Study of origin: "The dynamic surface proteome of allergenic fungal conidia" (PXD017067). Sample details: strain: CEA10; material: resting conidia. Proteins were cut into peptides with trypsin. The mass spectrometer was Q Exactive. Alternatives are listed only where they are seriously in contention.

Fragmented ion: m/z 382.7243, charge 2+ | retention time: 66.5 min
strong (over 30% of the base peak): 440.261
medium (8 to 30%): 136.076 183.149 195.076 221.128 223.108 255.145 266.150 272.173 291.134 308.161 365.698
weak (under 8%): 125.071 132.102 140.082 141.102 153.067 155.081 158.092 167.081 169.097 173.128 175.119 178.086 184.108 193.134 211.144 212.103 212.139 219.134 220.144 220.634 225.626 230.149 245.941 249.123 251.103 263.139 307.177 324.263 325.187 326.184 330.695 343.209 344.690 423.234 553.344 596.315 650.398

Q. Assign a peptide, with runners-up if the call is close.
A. NPLPAPR (prob. 99%)

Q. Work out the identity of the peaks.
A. 175.119 [y1+], 272.173 [y2+], 343.209 [y3+], 440.261 [y4+], 220.634 [y4++], 553.344 [y5+], 650.398 [y6+], 212.103 [b2+], 325.187 [b3+], 158.092 [y1-NH3+], 255.145 [y2-NH3+], 326.184 [y3-NH3+], 423.234 [y4-NH3+], 195.076 [b2-NH3+], 307.177 [b3-H2O+], 308.161 [b3-NH3+], 184.108 [a2+], 141.102 [int. PA-CO], 169.097 [int. PA], 183.149 [int. PL-CO], 211.144 [int. PL], 266.150 [int. PAP]

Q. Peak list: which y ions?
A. y1, y2, y3, y4, y5 and y6.

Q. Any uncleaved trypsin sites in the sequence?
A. Count: 0.